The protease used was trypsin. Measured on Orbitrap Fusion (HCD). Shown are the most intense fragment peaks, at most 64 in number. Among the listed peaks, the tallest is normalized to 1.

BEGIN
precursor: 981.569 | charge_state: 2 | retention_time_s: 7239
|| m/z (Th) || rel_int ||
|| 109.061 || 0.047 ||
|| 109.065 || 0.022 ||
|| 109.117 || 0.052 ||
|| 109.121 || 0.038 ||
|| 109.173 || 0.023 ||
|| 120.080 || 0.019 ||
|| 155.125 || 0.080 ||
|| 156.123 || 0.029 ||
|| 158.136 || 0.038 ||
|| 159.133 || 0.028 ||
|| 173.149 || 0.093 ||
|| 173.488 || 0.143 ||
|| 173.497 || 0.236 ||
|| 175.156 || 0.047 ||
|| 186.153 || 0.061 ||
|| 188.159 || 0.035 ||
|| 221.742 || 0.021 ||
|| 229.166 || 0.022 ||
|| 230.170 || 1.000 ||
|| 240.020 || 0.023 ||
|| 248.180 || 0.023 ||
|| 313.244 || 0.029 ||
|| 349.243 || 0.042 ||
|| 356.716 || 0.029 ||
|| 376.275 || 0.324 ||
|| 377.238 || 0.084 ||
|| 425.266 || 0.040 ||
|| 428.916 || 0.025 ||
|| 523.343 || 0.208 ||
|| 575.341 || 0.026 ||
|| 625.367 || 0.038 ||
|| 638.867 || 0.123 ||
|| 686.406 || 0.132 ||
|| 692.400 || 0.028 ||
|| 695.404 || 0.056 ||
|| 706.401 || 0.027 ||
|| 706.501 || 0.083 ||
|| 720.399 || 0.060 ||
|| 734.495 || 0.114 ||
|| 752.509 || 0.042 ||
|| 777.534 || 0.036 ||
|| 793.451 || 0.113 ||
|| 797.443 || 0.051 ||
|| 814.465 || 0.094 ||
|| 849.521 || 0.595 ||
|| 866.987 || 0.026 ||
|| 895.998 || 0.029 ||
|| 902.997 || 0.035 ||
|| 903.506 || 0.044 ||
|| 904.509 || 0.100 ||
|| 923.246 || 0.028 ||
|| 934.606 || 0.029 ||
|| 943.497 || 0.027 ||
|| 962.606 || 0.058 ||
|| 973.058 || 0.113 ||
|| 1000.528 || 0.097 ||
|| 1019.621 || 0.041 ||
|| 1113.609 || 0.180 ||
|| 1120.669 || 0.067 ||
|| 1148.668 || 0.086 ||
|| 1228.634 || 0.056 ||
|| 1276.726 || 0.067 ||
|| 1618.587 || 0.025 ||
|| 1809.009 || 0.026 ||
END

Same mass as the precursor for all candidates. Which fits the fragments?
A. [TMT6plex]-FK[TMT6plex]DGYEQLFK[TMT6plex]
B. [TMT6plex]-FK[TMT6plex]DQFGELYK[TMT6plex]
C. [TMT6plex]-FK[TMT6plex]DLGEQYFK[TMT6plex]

It is C, [TMT6plex]-FK[TMT6plex]DLGEQYFK[TMT6plex].

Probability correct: 99%
What each peak is: Imm-F = 120.080, tag ion = 230.170, a1 = 349.243, y1 = 376.275, b1 = 377.238, y2 = 523.343, b7(2+) = 638.867, y3 = 686.406, a2 = 706.501, b8(2+) = 720.399, b2 = 734.495, y9(2+) = 793.451, y4-17 = 797.443, y4 = 814.465, b3 = 849.521, a4 = 934.606, y5 = 943.497, b4 = 962.606, prec-17(2+) = 973.058, y6 = 1000.528, b5 = 1019.621, y7 = 1113.609, a6 = 1120.669, b6 = 1148.668, y8 = 1228.634, b7 = 1276.726